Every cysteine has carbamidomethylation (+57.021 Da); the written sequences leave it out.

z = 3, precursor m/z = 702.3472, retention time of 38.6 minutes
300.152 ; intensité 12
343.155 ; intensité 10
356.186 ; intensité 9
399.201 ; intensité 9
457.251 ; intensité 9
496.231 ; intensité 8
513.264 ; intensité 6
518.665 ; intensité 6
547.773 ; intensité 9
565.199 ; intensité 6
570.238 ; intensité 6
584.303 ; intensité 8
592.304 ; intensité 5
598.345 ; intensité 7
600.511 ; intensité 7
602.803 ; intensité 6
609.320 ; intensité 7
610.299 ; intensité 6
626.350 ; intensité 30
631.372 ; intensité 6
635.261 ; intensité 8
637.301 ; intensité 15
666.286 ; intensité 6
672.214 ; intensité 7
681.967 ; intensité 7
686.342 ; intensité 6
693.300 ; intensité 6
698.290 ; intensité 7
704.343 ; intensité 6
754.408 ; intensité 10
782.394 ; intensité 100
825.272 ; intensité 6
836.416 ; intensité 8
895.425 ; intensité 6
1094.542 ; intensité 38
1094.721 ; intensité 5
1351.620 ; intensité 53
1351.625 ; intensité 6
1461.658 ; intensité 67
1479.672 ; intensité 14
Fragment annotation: 782.394 -> y6, 1094.542 -> y9 +PSQ, 547.773 -> y9^2, 1351.625 -> y11 +PC, 1479.672 -> y12 +Q, 300.152 -> b3 +VAE, 513.264 -> b5 +VN, 626.350 -> b6 +I, 754.408 -> b7 +Q, 1461.658 -> y12-18, 496.231 -> b5-17, 609.320 -> b6-17, 698.290 -> internal PSQPCQ
Proposed sequence: VAEVNIQPCPSQPCQLHK (prob. 0.90)
Modified residues: only the fixed ones; Molecular formula: C89H145N27O28S2; Precursor mass error: +0.2 ppm; Explained intensity: 57%; Backbone bonds with an ion: 6 of 17; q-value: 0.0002; Precursor neutral mass: 2104.020 Da; Order not fixed by the main ion series: V1-E3, V4-N5, P8-C9, P10-Q12, P13-K18

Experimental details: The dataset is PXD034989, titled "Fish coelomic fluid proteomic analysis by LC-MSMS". Proteins were cut into peptides with trypsin. Instrument: timsTOF Pro.